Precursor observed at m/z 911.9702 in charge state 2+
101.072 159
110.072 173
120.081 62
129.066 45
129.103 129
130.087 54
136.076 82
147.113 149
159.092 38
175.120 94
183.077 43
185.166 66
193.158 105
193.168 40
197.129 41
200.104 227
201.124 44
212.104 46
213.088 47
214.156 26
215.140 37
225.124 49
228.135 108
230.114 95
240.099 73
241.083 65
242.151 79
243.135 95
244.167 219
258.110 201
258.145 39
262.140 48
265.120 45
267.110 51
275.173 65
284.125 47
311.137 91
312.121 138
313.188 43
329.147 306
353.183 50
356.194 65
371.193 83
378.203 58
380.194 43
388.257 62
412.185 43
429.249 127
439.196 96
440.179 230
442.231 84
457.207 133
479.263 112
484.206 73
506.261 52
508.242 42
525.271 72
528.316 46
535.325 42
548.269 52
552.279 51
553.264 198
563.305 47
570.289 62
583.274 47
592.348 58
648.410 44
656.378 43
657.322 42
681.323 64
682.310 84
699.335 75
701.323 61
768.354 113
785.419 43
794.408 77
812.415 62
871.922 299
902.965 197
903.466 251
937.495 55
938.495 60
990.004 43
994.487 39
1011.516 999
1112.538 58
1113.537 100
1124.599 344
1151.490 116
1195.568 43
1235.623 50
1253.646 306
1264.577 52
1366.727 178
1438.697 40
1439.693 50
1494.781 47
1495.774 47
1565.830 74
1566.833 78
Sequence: QEAQLELPEQ[Deamidated]QVGQPK
Confidence: probable, 90%
Next best: QEAQLELPEQQ[Deamidated]VGQPK - unlikely, 5%
Mods: deamidation on Q10
Theoretical neutral mass: 1821.9109 Da
Protein match: Involucrin (IVL, P07476)
Residues: 486-501
Protein's organism: Homo sapiens
Precursor neutral mass: 1821.926 Da
Residues whose order the peaks leave open: Q1-E2, P8-E9, G13-Q14
Labelled peaks (best match): 101.07 -> a1; 129.10 -> y1-H2O; 130.09 -> y1-NH3; 147.11 -> y1; 200.10 -> internal AQ; 214.16 -> internal QL-CO; 215.14 -> internal LE-CO; 225.12 -> internal LE-H2O; 228.14 -> internal QV; 230.11 -> a2; 240.10 -> b2-H2O; 241.08 -> b2-NH3; 242.15 -> internal QL; 243.14 -> internal LE; 244.17 -> y2; 258.11 -> b2; 311.14 -> b3-H2O; 312.12 -> b3-NH3; 313.19 -> internal AQL; 329.15 -> b3; 353.18 -> internal QLE-H2O; 371.19 -> internal QLE; 429.25 -> y4; 439.20 -> b4-H2O; 440.18 -> b4-NH3; 442.23 -> internal EAQL; 457.21 -> b4; 484.21 -> internal PEQ[Deamidated]Q; 506.26 -> y9++; 528.32 -> y5; 552.28 -> b5-H2O; 553.26 -> b5-NH3; 570.29 -> b5; 583.27 -> internal PEQ[Deamidated]QV; 656.38 -> y6; 681.32 -> b6-H2O; 682.31 -> b6-NH3; 699.34 -> b6; 785.42 -> y7; 794.41 -> b7-H2O; 812.42 -> b7; 902.97 -> prec-H2O++; 903.47 -> prec-H2O++ 13C; 994.49 -> y9-NH3; 1011.52 -> y9; 1124.60 -> y10; 1235.62 -> y11-H2O; 1253.65 -> y11; 1366.73 -> y12; 1494.78 -> y13; 1495.77 -> y13 13C; 1565.83 -> y14; 1566.83 -> y14 13C

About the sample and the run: The sample originates from Homo sapiens. Experimental condition: material: saliva; clinical group: healthy. Digest: trypsin. How were the ions fragmented? By HCD.